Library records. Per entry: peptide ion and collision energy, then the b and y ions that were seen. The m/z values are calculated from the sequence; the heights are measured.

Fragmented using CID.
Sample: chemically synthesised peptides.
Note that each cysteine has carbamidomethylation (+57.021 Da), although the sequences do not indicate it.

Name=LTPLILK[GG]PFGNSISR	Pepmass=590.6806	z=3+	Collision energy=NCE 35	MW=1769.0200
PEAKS
215.139   14 b2
439.230   33 y8++
538.360   10 b5
560.299   19 y9++
576.310   5 y5
616.841   24 y10++
633.331   10 y6
651.444   10 b6
673.383   14 y11++
778.451   100 y13++
877.453   10 y8

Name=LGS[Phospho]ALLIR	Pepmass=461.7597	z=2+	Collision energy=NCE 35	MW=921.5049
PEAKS
171.113   17 b2
175.119   25 y1
257.689   3 y4++
288.203   51 y2
338.111   13 b3
401.287   100 y3
405.218   2 y7++
514.371   56 y4
522.232   5 b5
585.408   25 y5
635.316   2 b6
748.400   2 b7
752.407   20 y6
809.428   20 y7

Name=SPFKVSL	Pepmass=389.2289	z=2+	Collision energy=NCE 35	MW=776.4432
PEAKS
132.102   5 y1
185.092   19 b2
219.134   8 y2
297.186   9 y5++
318.202   2 y3
323.682   4 b6++
332.160   6 b3
345.713   100 y6++
446.297   12 y4
460.255   3 b4
559.324   9 b5
593.366   64 y5
646.356   13 b6
690.419   3 y6

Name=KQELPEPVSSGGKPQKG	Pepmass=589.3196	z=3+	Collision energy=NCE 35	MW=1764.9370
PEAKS
204.134   3 y2
257.161   2 b2
298.674   2 b5++
336.195   6 y7++
363.195   4 b6++
379.711   13 y8++
386.203   5 b3
411.721   18 b7++
423.227   36 y9++
429.246   18 y4
461.256   9 b8++
499.287   27 b4
504.772   7 b9++
521.288   70 y11++
548.288   5 b10++
557.341   9 y5
596.340   10 b5
614.362   12 y6
634.336   53 y13++
669.357   3 b13++
671.383   32 y7
690.878   22 y14++
717.883   2 b14++
725.383   100 b6
755.399   22 y15++
758.416   31 y8
781.912   11 b15++
819.428   90 y16++
822.436   1 b7
845.448   73 y9
845.960   31 b16++
921.504   22 b8
944.516   6 y10
1008.536   5 b9
1041.569   8 y11
1095.568   1 b10
1209.611   1 b12
1267.664   3 y13

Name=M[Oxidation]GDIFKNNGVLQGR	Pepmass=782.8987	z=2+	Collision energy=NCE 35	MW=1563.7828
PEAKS
232.140   4 y2
320.091   22 b3
360.199   13 y3
433.175   9 b4
468.716   4 b8++
473.283   43 y4
493.281   13 y9++
546.761   4 b10++
566.815   9 y10++
572.352   13 y5
580.244   13 b5
623.357   39 y11++
629.373   26 y6
667.332   9 b12++
680.870   13 y12++
695.843   4 b13++
708.339   13 b6
709.381   26 y13++
743.416   39 y7
822.381   9 b7
857.459   100 y8
936.424   4 b8
985.554   61 y9
1092.514   9 b10
1132.622   52 y10
1205.598   9 b11
1245.706   9 y11
1333.657   4 b12
1390.678   9 b13

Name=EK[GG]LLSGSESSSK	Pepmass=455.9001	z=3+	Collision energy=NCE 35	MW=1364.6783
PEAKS
147.113   4 y1
186.598   3 b2++
234.145   4 y2
243.140   4 b3++
269.129   3 y5++
299.682   6 b4++
312.645   17 y6++
321.177   15 y3
341.156   49 y7++
343.198   13 b5++
372.188   12 b2
384.672   100 y8++
408.209   50 y4
415.224   16 b7++
441.214   33 y9++
479.746   10 b8++
485.272   10 b3
497.756   6 y10++
523.262   10 b9++
537.251   41 y5
566.778   8 b10++
598.356   22 b4
610.294   7 b11++
618.825   8 y11++
624.284   35 y6
681.305   36 y7
685.388   10 b5
742.409   5 b6
768.337   25 y8
829.441   2 b7

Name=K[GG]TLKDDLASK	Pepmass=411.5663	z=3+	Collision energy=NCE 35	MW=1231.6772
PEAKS
147.113   12 y1
209.637   12 y4++
229.142   1 b3++
234.145   15 y2
267.150   3 y5++
293.190   11 b4++
305.182   64 y3
324.664   8 y6++
344.193   15 b2
350.703   100 b5++
388.711   38 y7++
418.266   66 y4
445.253   46 y8++
457.277   25 b3
464.759   47 b7++
495.777   45 y9++
500.277   33 b8++
533.293   24 y5
543.793   36 b9++
585.372   11 b4
648.320   45 y6
700.399   14 b5
776.415   4 y7
815.426   5 b6
889.499   1 y8
990.547   8 y9

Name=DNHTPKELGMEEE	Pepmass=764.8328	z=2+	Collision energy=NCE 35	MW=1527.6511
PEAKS
277.103   6 y2
367.136   9 b3
406.146   6 y3
468.184   32 b4
531.245   4 y9++
537.186   6 y4
562.264   4 b10++
565.237   4 b5
581.768   9 y10++
594.208   11 y5
626.785   23 b11++
650.298   45 y11++
691.306   100 b12++
693.331   11 b6
707.292   85 y6
822.374   4 b7
836.334   4 y7
935.458   13 b8
964.429   4 y8
992.480   4 b9
1061.482   68 y9
1123.520   19 b10
1162.530   26 y10
1252.563   15 b11

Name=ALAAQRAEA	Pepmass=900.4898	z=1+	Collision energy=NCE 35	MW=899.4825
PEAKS
327.203   4 b4
446.236   4 y4
455.261   5 b5
574.294   3 y5
611.362   44 b6
645.331   6 y6
682.399   15 b7
716.369   8 y7
811.442   100 b8
829.453   90 y8

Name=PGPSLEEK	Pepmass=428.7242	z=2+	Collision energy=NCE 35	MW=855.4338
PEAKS
147.113   14 y1
155.081   26 b2
252.134   1 b3
276.155   44 y2
303.161   2 y5++
339.166   6 b4
351.687   73 y6++
380.198   6 y7++
405.198   6 y3
452.250   6 b5
518.282   11 y4
581.293   49 b6
605.314   10 y5
702.367   100 y6
710.336   17 b7
759.388   74 y7